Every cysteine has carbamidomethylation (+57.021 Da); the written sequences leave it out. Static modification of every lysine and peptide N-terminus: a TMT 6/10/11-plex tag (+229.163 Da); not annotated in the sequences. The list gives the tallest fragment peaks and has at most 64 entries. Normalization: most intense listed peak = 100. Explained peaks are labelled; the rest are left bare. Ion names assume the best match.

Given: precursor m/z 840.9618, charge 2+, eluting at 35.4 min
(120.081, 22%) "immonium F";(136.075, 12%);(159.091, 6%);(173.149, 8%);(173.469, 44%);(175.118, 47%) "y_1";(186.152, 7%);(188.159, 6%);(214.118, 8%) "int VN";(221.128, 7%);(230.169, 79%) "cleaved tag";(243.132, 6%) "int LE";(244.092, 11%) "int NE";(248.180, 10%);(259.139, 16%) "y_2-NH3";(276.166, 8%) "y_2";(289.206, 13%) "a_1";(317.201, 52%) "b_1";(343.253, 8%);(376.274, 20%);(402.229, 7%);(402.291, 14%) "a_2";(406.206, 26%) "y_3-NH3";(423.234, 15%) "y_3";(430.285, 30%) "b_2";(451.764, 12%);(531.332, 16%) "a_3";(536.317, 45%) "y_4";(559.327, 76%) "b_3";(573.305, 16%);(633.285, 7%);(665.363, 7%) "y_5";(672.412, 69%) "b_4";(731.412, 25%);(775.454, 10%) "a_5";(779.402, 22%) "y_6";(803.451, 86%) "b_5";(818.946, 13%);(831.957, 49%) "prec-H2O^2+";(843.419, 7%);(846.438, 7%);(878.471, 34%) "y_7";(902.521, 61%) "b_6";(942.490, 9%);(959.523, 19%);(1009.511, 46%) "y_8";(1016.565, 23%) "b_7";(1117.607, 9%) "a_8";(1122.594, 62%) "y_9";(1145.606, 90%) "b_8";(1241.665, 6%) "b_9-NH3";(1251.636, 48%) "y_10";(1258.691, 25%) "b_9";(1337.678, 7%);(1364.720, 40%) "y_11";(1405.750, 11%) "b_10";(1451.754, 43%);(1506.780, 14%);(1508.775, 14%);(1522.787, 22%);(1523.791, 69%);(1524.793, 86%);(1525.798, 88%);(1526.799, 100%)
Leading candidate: SLELMVNEIFTR (99%)
Elemental formula: C72[13C]4H126N17[15N]O22S
Monoisotopic mass: 1679.9119 Da
Error: -1.7 ppm
Explained intensity: 63%
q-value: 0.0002
Observed mass: 1679.909 Da

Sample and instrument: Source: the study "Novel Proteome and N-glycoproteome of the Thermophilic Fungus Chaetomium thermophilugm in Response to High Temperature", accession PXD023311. The sample was obtained from Thermochaetoides thermophila. Sample conditions: strain: CGMCC 3.17990; material: mycelium; medium: CCM medium; time: 3 days growth; temperature: 30, 50 and 55 °C mixed in one TMT set; fraction: 15. The proteins had been digested by trypsin. Instrument: Q Exactive Plus; fragmentation: HCD.